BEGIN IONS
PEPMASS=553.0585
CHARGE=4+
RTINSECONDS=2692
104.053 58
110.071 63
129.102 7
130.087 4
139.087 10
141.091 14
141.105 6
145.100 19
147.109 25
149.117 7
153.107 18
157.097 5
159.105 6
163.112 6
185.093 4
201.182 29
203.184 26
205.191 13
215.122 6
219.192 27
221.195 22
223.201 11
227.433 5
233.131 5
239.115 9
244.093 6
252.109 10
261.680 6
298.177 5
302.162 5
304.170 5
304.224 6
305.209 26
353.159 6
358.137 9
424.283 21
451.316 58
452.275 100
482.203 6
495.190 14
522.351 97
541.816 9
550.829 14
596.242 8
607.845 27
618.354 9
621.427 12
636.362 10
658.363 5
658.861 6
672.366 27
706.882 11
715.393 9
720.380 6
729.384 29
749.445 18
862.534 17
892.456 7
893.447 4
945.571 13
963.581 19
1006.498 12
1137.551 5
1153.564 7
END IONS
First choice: (itraq8)-FPSLLTHNENMVAK(itraq8) (99%)
Mods: an iTRAQ 8-plex tag on the N-terminus and an iTRAQ 8-plex tag on K14 | Formula: C85[13C]14H161N25[15N]2O27S | Error: -6.2 ppm | Explained intensity: 66% | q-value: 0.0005
Fragment matches:
| m/z | ion |
|---|---|
| 451.316 | y1+ |
| 522.351 | y2+ |
| 261.680 | y2++ |
| 621.427 | y3+ |
| 452.275 | b1+ |
| 636.362 | b3+ |
| 749.445 | b4+ |
| 862.534 | b5+ |
| 963.581 | b6+ |
| 550.829 | b7++ |
| 607.845 | b8++ |
| 672.366 | b9++ |
| 729.384 | b10++ |
| 618.354 | b3-H2O+ |
| 945.571 | b6-H2O+ |
| 541.816 | b7-H2O++ |
| 720.380 | b10-H2O++ |
| 424.283 | a1+ |
| 157.097 | int PS-CO |
| 185.093 | int PS |
| 239.115 | int TH |
| 244.093 | int NE |
| 252.109 | int HN |
| 298.177 | int PSL |
| 358.137 | int NEN |
| 495.190 | int HNEN |
| 104.053 | imm(M) |
| 110.071 | imm(H) |
| 305.209 | cleaved tag |

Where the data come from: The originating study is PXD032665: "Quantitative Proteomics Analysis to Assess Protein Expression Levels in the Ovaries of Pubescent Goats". Sample organism: Capra hircus. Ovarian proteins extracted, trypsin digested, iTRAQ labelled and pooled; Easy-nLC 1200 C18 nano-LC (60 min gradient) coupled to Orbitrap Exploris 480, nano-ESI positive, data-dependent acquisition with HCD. Sample details: strain: Anhui white goat; material: ovary; itraq mix: prepubertal and pubertal ovaries. Protein digestion was performed with trypsin.